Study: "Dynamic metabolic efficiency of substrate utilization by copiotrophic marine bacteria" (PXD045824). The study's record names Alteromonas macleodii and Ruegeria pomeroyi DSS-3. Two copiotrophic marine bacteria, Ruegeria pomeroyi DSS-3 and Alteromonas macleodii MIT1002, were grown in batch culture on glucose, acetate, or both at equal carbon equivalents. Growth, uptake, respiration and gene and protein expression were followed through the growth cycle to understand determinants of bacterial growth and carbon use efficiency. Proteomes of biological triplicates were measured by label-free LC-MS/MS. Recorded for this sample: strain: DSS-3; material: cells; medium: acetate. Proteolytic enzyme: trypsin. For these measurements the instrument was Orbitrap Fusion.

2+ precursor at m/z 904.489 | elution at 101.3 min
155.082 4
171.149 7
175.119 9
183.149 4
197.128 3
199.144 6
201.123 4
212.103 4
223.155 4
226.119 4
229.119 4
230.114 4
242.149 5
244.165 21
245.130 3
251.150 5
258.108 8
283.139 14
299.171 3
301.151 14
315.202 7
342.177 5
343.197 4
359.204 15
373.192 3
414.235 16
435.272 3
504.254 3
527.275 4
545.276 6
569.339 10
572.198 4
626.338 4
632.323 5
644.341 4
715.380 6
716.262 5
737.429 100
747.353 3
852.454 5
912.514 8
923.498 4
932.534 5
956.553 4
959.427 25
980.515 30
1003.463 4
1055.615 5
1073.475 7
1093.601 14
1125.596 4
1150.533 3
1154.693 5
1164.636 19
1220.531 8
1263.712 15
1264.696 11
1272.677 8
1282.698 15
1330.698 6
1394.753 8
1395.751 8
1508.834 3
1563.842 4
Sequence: ATQLMVALGADPAPLPSR
Confidence: 99%
PTMs: none
Monoisotopic mass: 1806.9662 Da
Explained intensity: 59%
Backbone bonds with an ion: 12 of 17
From protein: Tetratricopeptide repeat-like domain-containing protein (SPO2330, Q5LR02)
Residues: 239-256
Residues whose order the peaks leave open: A1-Q3, P12-A13, P14-L15, P16-S17
Matched peaks: 155.08 = b2-H2O, 175.12 = y1, 212.10 = TQ-H2O internal, 230.11 = TQ internal, 242.15 = QL internal, 245.13 = LM internal, 283.14 = b3-H2O, 301.15 = b3, 342.18 = y3-NH3, 343.20 = TQL internal, 359.20 = y3, 373.19 = QLM internal, 414.24 = b4, 545.28 = b5, 569.34 = y5, 626.34 = b6-H2O, 644.34 = b6, 715.38 = b7, 737.43 = y7, 852.45 = y8, 923.50 = y9, 980.52 = y10, 1093.60 = y11, 1164.64 = y12, 1263.71 = y13, 1394.75 = y14, 1395.75 = y14 iso1
Another precursor seems to contribute: GDGSDGTFNPDDWMAPK, charge 2, m/z 905.37; its peaks: 244.17 = y2, 315.20 = y3, 632.32 = y5, 747.35 = y6, 959.43 = y8, 1073.48 = y9